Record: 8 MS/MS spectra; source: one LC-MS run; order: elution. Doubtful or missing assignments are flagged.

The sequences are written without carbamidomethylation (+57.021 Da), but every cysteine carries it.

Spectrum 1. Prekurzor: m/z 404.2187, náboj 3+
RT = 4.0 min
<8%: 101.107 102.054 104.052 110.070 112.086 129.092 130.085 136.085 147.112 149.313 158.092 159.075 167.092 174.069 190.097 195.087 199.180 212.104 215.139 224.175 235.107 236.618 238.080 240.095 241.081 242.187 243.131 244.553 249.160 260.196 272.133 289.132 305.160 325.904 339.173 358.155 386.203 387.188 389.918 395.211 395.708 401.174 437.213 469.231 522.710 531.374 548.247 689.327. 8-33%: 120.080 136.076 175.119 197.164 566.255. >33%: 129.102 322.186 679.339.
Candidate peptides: none found

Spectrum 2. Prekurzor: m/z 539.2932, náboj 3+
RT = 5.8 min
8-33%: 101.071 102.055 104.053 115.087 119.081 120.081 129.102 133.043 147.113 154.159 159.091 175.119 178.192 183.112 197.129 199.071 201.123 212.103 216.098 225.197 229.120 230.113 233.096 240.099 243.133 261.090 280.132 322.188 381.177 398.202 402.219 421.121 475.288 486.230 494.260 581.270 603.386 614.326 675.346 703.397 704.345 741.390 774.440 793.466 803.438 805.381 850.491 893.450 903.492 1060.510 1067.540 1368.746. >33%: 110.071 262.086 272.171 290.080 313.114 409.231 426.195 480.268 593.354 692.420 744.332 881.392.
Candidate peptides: unassigned

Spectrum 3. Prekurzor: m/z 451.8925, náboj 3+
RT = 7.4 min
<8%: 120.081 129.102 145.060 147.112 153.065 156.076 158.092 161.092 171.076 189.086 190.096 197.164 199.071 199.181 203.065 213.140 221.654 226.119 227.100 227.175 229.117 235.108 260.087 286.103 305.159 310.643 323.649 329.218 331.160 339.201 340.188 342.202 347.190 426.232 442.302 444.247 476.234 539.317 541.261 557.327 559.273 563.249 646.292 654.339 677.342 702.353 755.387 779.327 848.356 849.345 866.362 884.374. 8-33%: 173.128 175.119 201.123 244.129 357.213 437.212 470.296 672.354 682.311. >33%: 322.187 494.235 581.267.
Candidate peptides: no peptide assigned

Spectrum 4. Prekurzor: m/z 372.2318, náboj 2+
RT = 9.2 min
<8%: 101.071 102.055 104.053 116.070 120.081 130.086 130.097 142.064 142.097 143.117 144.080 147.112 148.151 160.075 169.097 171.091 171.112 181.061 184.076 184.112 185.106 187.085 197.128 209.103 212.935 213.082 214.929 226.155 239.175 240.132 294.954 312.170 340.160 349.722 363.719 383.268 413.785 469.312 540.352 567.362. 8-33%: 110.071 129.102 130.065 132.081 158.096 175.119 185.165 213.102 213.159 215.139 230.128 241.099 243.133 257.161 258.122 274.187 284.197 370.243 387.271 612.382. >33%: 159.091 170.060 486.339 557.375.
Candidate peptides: no peptide assigned

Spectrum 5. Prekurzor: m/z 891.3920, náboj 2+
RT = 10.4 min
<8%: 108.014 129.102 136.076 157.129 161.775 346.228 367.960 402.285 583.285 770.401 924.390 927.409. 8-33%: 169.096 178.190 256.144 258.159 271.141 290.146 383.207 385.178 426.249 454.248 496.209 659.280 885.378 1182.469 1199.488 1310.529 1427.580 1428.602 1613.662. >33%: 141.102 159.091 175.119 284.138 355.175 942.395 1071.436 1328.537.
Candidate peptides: no confident match

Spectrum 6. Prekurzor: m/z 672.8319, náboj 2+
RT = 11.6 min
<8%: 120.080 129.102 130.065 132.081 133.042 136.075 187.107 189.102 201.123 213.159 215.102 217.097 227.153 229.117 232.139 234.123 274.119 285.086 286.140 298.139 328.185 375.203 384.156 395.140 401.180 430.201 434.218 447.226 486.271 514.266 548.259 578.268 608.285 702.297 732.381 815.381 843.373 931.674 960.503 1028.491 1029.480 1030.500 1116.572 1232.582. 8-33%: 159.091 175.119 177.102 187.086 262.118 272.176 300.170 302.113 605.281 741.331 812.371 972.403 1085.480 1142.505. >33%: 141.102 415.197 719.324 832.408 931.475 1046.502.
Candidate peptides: unassigned
Several fragments fit a peptide of similar m/z: LWDVLNGNCVR (2+, m/z 673.34): y1 175.119, b2 300.170, b3 415.197, y3 434.218, b4 514.266, y4 548.259, y5 605.281, y6 719.324, y7 832.408, y8 931.475, y9 1046.502, y10 1232.582

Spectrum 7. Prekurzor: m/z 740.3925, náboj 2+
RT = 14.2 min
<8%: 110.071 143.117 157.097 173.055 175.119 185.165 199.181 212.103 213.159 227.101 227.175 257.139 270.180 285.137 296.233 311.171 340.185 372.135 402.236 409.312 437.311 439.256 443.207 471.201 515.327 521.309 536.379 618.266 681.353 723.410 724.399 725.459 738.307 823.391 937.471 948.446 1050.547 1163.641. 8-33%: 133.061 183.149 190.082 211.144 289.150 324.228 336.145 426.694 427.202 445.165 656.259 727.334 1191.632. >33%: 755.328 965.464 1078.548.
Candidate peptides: no confident match

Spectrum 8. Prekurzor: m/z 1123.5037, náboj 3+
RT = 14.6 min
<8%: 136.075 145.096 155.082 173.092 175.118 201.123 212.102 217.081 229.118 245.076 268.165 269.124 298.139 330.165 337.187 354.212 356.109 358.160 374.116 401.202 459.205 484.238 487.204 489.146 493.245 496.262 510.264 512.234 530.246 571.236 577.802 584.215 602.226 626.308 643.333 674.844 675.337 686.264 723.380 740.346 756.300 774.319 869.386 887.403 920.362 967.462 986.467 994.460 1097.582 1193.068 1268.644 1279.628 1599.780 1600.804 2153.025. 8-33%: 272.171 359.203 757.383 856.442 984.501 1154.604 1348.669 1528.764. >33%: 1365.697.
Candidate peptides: no peptide assigned

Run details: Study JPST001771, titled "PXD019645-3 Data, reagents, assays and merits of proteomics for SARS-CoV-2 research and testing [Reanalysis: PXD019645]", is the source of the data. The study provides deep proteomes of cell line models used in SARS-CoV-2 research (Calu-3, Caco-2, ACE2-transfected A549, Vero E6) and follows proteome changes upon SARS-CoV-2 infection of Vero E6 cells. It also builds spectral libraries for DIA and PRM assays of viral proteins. Recorded for this sample: material: cells. Protease for the digest: trypsin. Acquisition was done on Orbitrap Fusion Lumos.